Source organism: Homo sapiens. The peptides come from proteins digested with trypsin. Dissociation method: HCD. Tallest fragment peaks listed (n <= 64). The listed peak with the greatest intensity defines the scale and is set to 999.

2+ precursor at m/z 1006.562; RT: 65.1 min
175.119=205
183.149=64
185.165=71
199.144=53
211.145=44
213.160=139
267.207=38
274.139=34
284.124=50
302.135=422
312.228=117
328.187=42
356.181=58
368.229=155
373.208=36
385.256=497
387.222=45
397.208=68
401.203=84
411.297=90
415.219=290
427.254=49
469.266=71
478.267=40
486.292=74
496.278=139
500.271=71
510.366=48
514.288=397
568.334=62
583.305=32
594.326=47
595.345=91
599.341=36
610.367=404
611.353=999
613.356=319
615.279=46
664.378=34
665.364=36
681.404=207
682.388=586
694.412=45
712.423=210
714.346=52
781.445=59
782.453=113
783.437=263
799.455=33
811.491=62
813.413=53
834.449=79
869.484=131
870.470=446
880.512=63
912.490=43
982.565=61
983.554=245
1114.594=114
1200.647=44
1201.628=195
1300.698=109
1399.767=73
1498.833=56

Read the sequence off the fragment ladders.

Precursor neutral mass is 2011.109 Da (m/z 1006.562, charge state 2+).

y series from the C-terminal end, starting value H2O + H+ (19.018):
y1 175.119: +156.101 = R
y3 385.256: +210.137 = a gap, perhaps L/I + P
y5 611.353: +226.097 = a gap, perhaps E + P
y6 682.388: +71.035 = A
y7 783.437: +101.049 = T
y8 870.470: +87.033 = S
y9 983.554: +113.084 = L/I
y10 1114.594: +131.040 = M
y11 1201.628: +87.034 = S
y12 1300.698: +99.070 = V
y13 1399.767: +99.069 = V
Last y ion to MH+: 612.35 = residues left unassigned

b series read N-terminus first; origin at a proton (1.007):
b? 302.135: +301.128 = residues left unassigned
b? 415.219: +113.084 = L/I
b? 514.288: +99.069 = V
b? 613.356: +99.068 = V
b? 712.423: +99.067 = V
b? 811.491: +99.068 = V
b? 1498.833: +687.342 = residues left unassigned

Across the two ladders, b 1498.833 to the complement of y 611.353: 97.06 = P
Across the two ladders, b 1498.833 to the complement of y 385.256: 129.03 = a mass that would fit E

Together the steps give [301.128 Da]LVVVVSMLSTAP[129.03 Da][210.137 Da]R, with each open stretch written as its mass. I and L are not distinguished.

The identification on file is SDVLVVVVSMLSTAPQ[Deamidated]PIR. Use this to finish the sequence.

SDV accounts for the 301.128 gap (calc. 301.127).
Q[Deamidated] accounts for the 129.03 gap (calc. 129.043).
PI accounts for the 210.137 gap (calc. 210.137).
The peptide's calculated mass is 2011.102 Da.

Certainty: 99%
Ions assigned: [(175.119, "y1"), (183.149, "internal-PI-CO"), (185.165, "internal-VL-CO"), (199.144, "internal-VV"), (211.145, "internal-PI"), (213.160, "internal-VL"), (274.139, "a3"), (284.124, "b3-H2O"), (302.135, "b3"), (312.228, "internal-VLV"), (328.187, "internal-DVL"), (368.229, "y3-NH3"), (373.208, "internal-LSTA"), (385.256, "y3"), (387.222, "a4"), (397.208, "b4-H2O"), (411.297, "internal-VLVV"), (415.219, "b4"), (427.254, "internal-DVLV"), (486.292, "a5"), (496.278, "b5-H2O"), (514.288, "b5"), (594.326, "y5-NH3"), (595.345, "b6-H2O"), (611.353, "y5"), (613.356, "b6"), (665.364, "y6-NH3"), (682.388, "y6"), (694.412, "b7-H2O"), (712.423, "b7"), (783.437, "y7"), (799.455, "y15^2+"), (811.491, "b8"), (870.470, "y8"), (880.512, "b9-H2O"), (983.554, "y9"), (1114.594, "y10"), (1201.628, "y11"), (1300.698, "y12"), (1399.767, "y13"), (1498.833, "b15")]